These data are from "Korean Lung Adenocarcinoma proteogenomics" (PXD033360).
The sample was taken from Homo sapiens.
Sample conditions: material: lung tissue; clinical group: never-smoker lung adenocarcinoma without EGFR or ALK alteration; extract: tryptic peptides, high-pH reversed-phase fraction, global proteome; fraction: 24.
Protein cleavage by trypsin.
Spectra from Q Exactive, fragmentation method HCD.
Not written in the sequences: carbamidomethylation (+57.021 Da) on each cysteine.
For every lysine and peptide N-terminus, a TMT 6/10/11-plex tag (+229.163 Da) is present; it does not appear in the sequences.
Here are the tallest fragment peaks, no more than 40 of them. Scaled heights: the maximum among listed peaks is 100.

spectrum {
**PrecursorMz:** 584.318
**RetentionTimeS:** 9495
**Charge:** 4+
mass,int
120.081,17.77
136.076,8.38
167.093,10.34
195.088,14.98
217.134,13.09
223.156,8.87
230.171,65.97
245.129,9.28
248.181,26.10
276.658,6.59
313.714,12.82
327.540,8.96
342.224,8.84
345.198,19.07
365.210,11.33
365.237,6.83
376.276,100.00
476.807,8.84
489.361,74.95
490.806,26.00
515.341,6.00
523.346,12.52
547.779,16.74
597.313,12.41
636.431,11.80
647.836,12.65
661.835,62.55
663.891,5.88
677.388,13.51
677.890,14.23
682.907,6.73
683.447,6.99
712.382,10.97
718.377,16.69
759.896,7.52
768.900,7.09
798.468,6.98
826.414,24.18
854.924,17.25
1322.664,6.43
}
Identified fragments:
376.276 → y1
489.361 → y2
313.714 → y3^2
683.447 → y4
342.224 → y4^2
798.468 → y5
345.198 → b1
365.210 → b4^2
547.779 → b7^2
597.313 → b8^2
1322.664 → b9
661.835 → b9^2
718.377 → b10^2
768.900 → b11^2
826.414 → b12^2
854.924 → b13^2
712.382 → b4-17
759.896 → b11-18^2
167.093 → int(GH-28)
195.088 → int(GH)
120.081 → Imm-F
230.171 → cleaved tag
Best candidate: DLRDFMSVELTDGHIK (prob. 99%)
Theoretical neutral mass: 2333.2455 Da
Backbone bonds with an ion: 11 of 15
Source protein: Laminin subunit alpha-2 (LAMA2, P24043)
Location: 2384-2399
Order not shown by the fragments: L2-D4, F5-S7